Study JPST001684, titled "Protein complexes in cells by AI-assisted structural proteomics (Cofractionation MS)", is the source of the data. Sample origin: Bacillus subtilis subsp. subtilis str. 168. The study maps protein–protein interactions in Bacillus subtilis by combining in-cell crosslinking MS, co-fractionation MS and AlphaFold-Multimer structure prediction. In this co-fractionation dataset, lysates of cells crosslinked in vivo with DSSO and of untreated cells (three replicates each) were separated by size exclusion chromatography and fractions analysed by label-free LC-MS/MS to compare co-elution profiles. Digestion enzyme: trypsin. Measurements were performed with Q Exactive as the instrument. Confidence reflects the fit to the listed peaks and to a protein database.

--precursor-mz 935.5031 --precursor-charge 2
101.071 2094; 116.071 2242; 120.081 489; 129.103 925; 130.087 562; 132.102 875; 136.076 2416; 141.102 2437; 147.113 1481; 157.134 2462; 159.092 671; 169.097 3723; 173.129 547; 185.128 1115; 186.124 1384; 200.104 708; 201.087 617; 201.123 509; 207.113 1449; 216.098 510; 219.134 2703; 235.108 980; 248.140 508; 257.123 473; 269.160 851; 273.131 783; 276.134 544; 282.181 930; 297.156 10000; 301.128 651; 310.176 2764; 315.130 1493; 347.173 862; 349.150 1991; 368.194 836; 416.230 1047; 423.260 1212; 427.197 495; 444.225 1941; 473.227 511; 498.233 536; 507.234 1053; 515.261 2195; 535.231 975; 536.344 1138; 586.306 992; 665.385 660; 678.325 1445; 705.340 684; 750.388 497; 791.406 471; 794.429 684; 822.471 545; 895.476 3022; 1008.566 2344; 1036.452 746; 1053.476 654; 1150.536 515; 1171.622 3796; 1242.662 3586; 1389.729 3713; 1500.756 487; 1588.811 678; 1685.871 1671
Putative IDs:
1. ALPAQFAYITEELLYK: high, 99%
Mods: none | Elemental formula: C90H136N18O25 | Error: -0.4 ppm | Intensity explained: 60% | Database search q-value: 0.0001 | Protein: Fructose-1,6-bisphosphatase class 3 (fbp, Q45597) | Residues: 135-150 | Organism: Bacillus subtilis | Observed mass: 1868.992 Da
Peak labels:
101.071 2094 = imm. Q; 116.071 2242 = unassigned; 120.081 489 = imm. F; 129.103 925 = y1-H2O; 130.087 562 = y1-NH3; 132.102 875 = unassigned; 136.076 2416 = imm. Y; 141.102 2437 = unassigned; 147.113 1481 = y1; 157.134 2462 = a2; 159.092 671 = unassigned; 169.097 3723 = unassigned; 173.129 547 = unassigned; 185.128 1115 = b2; 186.124 1384 = unassigned; 200.104 708 = unassigned; 201.087 617 = unassigned; 201.123 509 = unassigned; 207.113 1449 = unassigned; 216.098 510 = unassigned; 219.134 2703 = unassigned; 235.108 980 = unassigned; 248.140 508 = unassigned; 257.123 473 = unassigned; 269.160 851 = unassigned; 273.131 783 = unassigned; 276.134 544 = unassigned; 282.181 930 = b3; 297.156 10000 = internal PAQ; 301.128 651 = unassigned; 310.176 2764 = y2; 315.130 1493 = unassigned; 347.173 862 = internal AQF; 349.150 1991 = unassigned; 368.194 836 = unassigned; 416.230 1047 = unassigned; 423.260 1212 = y3; 427.197 495 = unassigned; 444.225 1941 = internal PAQF; 473.227 511 = internal ITEE; 498.233 536 = unassigned; 507.234 1053 = unassigned; 515.261 2195 = internal PAQFA; 535.231 975 = unassigned; 536.344 1138 = y4; 586.306 992 = unassigned; 665.385 660 = y5; 678.325 1445 = internal PAQFAY; 705.340 684 = unassigned; 750.388 497 = y12-H2O 2+; 791.406 471 = unassigned; 794.429 684 = y6; 822.471 545 = unassigned; 895.476 3022 = y7; 1008.566 2344 = y8; 1036.452 746 = unassigned; 1053.476 654 = unassigned; 1150.536 515 = unassigned; 1171.622 3796 = y9; 1242.662 3586 = y10; 1389.729 3713 = y11; 1500.756 487 = y12-NH3; 1588.811 678 = unassigned; 1685.871 1671 = y14